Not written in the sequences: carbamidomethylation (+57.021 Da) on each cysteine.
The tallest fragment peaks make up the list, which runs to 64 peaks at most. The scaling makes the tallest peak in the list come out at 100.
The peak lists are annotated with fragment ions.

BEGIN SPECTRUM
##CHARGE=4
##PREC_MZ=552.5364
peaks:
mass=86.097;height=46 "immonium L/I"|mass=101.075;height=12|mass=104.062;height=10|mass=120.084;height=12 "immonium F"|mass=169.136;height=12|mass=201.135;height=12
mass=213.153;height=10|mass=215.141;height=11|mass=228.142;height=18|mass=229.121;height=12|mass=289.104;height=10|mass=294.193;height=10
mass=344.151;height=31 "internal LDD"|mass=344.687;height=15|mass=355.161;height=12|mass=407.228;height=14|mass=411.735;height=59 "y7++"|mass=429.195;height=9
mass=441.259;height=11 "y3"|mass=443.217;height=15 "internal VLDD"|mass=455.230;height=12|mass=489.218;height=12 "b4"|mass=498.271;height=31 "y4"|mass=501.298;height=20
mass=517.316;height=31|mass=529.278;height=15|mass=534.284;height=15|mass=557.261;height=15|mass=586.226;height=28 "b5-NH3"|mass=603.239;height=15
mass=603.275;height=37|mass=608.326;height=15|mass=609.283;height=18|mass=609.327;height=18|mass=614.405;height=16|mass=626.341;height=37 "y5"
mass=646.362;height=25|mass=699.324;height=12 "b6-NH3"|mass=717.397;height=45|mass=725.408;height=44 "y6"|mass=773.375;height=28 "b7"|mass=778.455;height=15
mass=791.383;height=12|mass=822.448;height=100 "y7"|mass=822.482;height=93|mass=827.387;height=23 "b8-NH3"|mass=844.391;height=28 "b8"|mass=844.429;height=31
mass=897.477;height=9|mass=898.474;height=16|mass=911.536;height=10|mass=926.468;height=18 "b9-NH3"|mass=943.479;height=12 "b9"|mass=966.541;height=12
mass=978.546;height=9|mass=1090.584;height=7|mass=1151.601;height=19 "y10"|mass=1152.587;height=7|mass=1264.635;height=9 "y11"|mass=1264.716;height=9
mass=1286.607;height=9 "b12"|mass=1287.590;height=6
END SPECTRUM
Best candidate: LSCQNLGAVLDDVPVQGFFK
P(correct): 0.90
Modified residues: only the fixed ones
Calculated mass: 2206.1092 Da
Matched intensity: 45%
Bonds covered: 11 of 19
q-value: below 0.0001
Residues whose order the peaks leave open: L1-Q4, N5-G7, F18-K20

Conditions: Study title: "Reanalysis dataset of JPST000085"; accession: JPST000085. Sample organism: Homo sapiens. Deep single-shot proteome profiling of a human induced pluripotent stem cell line using a two-meter monolithic silica C18 capillary column without prefractionation. There are no experimental groups; runs appear to be repeated analyses of three samples. Sample details: strain: 585A1 induced pluripotent stem cell line; material: cells. The sample was digested using trypsin. Instrument: TripleTOF 5600.